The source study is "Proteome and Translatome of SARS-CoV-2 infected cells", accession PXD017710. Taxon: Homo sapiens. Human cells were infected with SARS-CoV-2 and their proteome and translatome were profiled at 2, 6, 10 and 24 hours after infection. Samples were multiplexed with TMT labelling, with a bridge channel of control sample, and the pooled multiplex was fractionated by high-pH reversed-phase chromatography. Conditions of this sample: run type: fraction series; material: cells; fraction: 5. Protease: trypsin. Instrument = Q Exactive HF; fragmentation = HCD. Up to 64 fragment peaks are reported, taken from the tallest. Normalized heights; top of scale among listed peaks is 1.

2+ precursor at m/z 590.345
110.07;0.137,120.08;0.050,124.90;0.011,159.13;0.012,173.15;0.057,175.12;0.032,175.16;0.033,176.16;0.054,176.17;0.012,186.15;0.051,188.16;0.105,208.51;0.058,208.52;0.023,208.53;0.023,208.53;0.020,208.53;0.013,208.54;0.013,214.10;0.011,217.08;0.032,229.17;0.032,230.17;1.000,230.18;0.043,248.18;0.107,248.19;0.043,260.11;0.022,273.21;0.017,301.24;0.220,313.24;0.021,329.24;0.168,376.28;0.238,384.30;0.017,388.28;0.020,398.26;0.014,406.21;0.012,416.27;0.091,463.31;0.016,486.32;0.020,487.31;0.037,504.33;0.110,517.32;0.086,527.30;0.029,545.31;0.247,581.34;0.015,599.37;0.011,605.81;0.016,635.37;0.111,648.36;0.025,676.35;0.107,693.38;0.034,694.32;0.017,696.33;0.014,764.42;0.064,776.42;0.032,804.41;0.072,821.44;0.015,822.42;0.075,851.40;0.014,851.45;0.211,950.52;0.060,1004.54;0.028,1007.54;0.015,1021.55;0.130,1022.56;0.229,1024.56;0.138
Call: (+229.16)-VSAMDAK(+229.16) 30% or (+229.16)-VASMDAK(+229.16) 10%
Measured neutral mass: 1178.675 Da
Ions assigned for the first candidate: 230.17 tag ion, 545.31 y3-17, 376.28 y1, 301.24 a1, 851.45 y6, 329.24 b1, 676.35 y4-17, 416.27 b2, 804.41 b6, 764.42 y5, 487.31 b3, 693.38 y4, 776.42 a6, 388.28 a2, 581.34 precursor-18^2, 398.26 b2-18